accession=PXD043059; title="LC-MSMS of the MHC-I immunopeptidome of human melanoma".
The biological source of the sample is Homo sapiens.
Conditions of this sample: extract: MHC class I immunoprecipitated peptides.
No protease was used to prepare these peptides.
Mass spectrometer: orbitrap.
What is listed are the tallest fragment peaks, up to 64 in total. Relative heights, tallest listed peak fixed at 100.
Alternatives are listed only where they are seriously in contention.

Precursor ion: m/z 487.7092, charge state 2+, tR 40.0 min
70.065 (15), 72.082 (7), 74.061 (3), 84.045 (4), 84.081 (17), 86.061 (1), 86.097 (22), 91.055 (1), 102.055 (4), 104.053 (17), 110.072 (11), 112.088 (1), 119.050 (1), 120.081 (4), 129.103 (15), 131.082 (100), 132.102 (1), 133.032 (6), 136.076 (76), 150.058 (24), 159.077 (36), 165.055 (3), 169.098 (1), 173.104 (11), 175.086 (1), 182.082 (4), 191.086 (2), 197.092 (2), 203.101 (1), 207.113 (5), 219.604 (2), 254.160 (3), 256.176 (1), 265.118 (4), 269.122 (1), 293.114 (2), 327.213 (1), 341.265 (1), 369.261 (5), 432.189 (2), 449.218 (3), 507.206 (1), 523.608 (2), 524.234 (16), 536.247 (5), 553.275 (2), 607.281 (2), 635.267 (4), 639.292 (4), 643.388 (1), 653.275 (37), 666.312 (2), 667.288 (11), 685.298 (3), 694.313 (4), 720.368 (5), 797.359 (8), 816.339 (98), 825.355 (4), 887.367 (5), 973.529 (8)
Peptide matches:
1. SAYERSMM - 0.99
Mods: none
Calculated monoisotopic mass: 973.3997 Da
Precursor mass error: +4.2 ppm
Intensity explained: 71%
Protein: Protein SON (SON, P18583)
Taxon: Homo sapiens
Fragment annotation:
mz,ion
131.082,a(2)
816.339,y(6)
136.076,imm. Y
653.275,y(5)
159.077,b(2)
150.058,y(1)
104.053,imm. M
524.234,y(4)
797.359,a(7)
536.247,int. YERS
887.367,y(7)
694.313,b(6)
635.267,y(5)-H2O
825.355,b(7)
265.118,int. YE-CO
102.055,imm. E
84.045,imm. E-H2O
449.218,int. YER
607.281,b(5)
293.114,int. YE
507.206,y(4)-NH3
112.088,imm. R-NH3